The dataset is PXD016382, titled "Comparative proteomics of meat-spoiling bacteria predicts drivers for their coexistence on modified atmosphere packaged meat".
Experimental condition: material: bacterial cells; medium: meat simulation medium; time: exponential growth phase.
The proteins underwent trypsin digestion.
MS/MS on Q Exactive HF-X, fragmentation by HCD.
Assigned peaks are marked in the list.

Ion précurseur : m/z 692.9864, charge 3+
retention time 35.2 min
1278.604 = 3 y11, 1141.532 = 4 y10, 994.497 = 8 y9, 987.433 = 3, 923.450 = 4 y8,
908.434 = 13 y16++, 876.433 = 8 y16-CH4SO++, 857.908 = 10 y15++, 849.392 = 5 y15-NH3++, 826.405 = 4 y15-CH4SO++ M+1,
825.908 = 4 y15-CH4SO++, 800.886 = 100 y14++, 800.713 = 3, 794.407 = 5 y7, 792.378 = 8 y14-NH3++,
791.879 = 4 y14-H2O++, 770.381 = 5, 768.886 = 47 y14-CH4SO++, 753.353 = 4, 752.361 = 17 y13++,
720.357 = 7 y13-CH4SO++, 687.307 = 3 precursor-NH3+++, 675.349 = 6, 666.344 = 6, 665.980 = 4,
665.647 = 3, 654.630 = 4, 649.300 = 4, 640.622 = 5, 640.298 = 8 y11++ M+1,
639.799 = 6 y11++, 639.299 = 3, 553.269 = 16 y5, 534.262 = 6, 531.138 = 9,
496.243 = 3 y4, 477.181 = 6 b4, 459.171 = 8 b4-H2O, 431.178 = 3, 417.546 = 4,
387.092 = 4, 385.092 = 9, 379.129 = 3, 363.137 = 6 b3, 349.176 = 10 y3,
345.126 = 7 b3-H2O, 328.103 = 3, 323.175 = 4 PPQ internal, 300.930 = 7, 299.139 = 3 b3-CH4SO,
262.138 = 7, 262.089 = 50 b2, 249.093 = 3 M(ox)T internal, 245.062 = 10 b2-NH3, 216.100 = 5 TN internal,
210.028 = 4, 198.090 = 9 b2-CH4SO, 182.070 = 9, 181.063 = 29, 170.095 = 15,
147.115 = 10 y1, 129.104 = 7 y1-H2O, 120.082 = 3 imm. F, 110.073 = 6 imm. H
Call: NM(ox)TNPPQHM(ox)AEQLGFSDK
Estimated probability: 99%
Other contenders: none in contention
Elemental formula: C86H133N25O31S2
Calculated mass: 2075.9041 Da
Precursor error: +16.0 ppm
Intensity explained: 73%
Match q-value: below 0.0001
Neutral mass: 2075.937 Da
Order not fixed by the main ion series: N1-M2, P6-Q7, Q12-L13, S16-D17